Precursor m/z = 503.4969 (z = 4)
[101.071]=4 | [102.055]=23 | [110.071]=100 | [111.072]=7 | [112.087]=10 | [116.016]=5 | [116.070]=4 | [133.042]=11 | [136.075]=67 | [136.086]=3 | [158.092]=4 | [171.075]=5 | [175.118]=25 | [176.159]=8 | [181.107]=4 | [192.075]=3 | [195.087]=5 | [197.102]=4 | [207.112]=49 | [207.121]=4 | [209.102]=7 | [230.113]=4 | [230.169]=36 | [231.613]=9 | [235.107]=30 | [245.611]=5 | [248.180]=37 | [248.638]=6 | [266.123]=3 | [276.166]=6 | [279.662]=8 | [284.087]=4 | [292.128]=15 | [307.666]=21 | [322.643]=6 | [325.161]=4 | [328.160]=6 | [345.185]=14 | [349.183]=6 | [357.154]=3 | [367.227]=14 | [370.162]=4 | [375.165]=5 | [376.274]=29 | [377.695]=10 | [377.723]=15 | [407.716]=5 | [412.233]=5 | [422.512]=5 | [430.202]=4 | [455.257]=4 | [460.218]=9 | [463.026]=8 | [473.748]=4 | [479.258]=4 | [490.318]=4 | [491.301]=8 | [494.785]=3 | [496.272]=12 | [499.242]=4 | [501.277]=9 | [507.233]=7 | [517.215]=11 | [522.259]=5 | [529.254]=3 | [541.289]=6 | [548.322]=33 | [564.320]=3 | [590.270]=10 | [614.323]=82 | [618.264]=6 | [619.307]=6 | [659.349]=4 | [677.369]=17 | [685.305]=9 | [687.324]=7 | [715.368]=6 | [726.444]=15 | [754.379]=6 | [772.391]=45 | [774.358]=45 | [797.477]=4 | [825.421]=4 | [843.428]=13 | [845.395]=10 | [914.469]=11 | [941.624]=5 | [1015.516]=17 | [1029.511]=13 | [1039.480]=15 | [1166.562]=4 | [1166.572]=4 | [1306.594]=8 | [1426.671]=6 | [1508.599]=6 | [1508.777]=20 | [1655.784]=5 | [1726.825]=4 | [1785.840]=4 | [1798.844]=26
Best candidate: (tmt)-HEYDAHGASHEGN(deam)K(tmt)
Confidence: very high
Could also be: none close
Molecular formula: C80[13C]8H129N23[15N]2O29
Precursor error: -0.6 ppm
Matched intensity: 37%
Backbone bonds with an ion: 11 of 13
Protein match: RNB domain-containing protein (NEMVEDRAFT_v1g21213, A7S1B6)
Order taken from the database: Y3-D4, A8-S9
Assignments:
102.055: imm E
110.071: imm H
136.075: imm Y
230.169: intact tag
248.638: b2^2
266.123: int AHG
367.227: b1
376.274: y1
407.716: y5^2
491.301: y2
496.272: b2
499.242: prec-NH3^4
548.322: y3
590.270: b9-H2O^2
619.307: y10^2
659.349: y4-H2O
677.369: y4
774.358: b4
845.395: b5
1029.511: y8
1039.480: b7
1166.572: y9

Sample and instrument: Biological source: Nematostella vectensis. Sample details: material: decellularized mesoglea (extracellular matrix). Cleaved with trypsin. Spectra from Q Exactive.